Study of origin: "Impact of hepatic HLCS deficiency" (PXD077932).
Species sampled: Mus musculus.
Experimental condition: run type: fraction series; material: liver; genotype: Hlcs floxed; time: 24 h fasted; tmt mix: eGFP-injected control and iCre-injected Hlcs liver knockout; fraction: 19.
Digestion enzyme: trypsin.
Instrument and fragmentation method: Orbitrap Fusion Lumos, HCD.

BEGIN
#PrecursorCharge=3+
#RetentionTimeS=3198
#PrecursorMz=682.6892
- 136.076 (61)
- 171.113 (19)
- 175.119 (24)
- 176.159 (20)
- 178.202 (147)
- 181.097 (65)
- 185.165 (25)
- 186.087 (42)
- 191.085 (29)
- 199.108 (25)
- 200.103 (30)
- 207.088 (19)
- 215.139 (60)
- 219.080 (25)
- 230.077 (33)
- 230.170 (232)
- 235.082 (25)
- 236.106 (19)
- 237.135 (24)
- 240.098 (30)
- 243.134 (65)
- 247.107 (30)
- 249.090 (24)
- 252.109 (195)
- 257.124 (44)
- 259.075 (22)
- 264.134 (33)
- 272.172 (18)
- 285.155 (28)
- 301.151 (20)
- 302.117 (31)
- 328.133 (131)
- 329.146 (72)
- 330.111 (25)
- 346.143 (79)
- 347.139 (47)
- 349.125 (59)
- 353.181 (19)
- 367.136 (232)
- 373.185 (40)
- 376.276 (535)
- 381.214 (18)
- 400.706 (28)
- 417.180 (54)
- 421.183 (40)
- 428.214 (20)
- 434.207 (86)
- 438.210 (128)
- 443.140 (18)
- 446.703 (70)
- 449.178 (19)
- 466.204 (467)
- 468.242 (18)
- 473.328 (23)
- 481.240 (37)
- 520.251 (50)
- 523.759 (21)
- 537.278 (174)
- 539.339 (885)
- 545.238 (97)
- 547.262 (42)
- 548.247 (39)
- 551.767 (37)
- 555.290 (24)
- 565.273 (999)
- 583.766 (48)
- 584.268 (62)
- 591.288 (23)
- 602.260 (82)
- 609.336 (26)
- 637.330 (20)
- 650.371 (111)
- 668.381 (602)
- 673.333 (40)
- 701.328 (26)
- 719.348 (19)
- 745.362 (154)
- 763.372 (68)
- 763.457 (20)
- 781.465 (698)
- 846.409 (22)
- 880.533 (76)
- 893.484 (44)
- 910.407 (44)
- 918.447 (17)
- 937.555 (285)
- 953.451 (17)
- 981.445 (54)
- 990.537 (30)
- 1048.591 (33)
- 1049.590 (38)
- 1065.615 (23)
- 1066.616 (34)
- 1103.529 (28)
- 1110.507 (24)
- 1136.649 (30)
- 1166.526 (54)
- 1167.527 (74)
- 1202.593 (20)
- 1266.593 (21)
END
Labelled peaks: y1 = 376.28; y2 = 539.34; y3 = 668.38; y4 = 781.47; y5 = 880.53; y6 = 937.56; y7 = 1065.62; y8 = 1136.65; b2 = 252.11; b3 = 367.14; b4 = 466.20; b5 = 565.27; b7 = 763.37; b8 = 910.41; b9 = 981.45; b11 = 1166.53; b11 2+ = 583.77; y3-H2O = 650.37; y4-H2O = 763.46; y7-NH3 = 1048.59; b2-NH3 = 235.08; b3-H2O = 349.13; b4-NH3 = 449.18; b5-H2O = 547.26; b5-NH3 = 548.25; b7-H2O = 745.36; b7-H2O 2+ = 373.19; b8-CH4SO = 846.41; b8-H2O 2+ = 446.70; a4 = 438.21; a5 = 537.28; a9 = 953.45; internal-PT-CO = 171.11; internal-PT-H2O = 181.10; internal-QG = 186.09; internal-M(ox)A-CO = 191.09; internal-PT = 199.11; internal-AQ = 200.10; internal-LE-CO = 215.14; internal-M(ox)A = 219.08; internal-ND = 230.08; internal-LE = 243.13; internal-TM(ox) = 249.09; internal-AQG = 257.12; internal-QGV = 285.16; internal-PTM(ox)-H2O = 328.13; internal-NDV = 329.15; internal-PTM(ox) = 346.14; internal-M(ox)AQ = 347.14; internal-PTM(ox)A = 417.18; internal-NDVV = 428.21; internal-PTM(ox)AQ = 545.24; internal-PTM(ox)AQG = 602.26; Y immonium = 136.08; whole tag = 230.17; b11 2+ M+1 = 584.27; y7-NH3 M+1 = 1049.59; b11 M+1 = 1167.53
Possible sequences:
#1 HNDVVPTM(ox)AQGVLEYK(tmt): low
#2 HNDVVPTM(ox)AQGVIEYK(tmt): low
Precursor neutral mass: 2045.046 Da